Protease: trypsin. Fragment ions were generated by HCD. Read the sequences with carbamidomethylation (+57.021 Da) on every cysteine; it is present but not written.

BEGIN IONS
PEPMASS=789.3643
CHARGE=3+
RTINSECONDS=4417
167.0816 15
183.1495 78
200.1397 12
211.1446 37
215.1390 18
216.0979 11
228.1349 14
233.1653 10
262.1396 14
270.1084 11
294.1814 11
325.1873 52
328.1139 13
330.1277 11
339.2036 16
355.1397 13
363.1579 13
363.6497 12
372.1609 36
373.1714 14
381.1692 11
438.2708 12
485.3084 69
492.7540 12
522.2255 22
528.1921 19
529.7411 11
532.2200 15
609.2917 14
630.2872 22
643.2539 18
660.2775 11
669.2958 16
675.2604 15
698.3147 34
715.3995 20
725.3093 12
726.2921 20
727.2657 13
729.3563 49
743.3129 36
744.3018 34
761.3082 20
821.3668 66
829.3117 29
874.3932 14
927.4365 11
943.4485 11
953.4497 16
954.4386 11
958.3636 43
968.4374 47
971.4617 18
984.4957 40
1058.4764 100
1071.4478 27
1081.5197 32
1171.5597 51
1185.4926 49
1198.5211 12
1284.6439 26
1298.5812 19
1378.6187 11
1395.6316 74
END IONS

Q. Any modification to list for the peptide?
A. No, nothing to report.

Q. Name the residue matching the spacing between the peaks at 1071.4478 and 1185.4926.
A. The difference is 114.0448, which corresponds to asparagine (N), residue mass 114.0429.

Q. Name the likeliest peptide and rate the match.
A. QMSANQTPIPLNIECFMEDK
Assignment confidence: 99%
Other contenders: n/a

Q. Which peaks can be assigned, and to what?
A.
mz,ion
262.1396,y2
325.1873,int PLN
373.1714,y3-H2O
438.2708,int IPLN
522.2255,y4
532.2200,b5
643.2539,b6-NH3
660.2775,b6
669.2958,y5
698.3147,y11^2
743.3129,b7-H2O
744.3018,b7-NH3
953.4497,b9-H2O
954.4386,b9-NH3
958.3636,y7
971.4617,b9
1071.4478,y8
1185.4926,y9
1298.5812,y10
1378.6187,y11-NH3
1395.6316,y11

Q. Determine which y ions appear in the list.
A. y2, y4, y5, y7, y8, y9, y10 and y11.

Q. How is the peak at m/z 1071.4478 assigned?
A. You are looking at y8 at m/z 1071.4478, which corresponds to the last 8 residues (IECFMEDK), charge 1+.

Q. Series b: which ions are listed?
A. b5, b6 and b9.

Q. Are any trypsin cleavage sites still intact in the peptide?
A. Count: 0.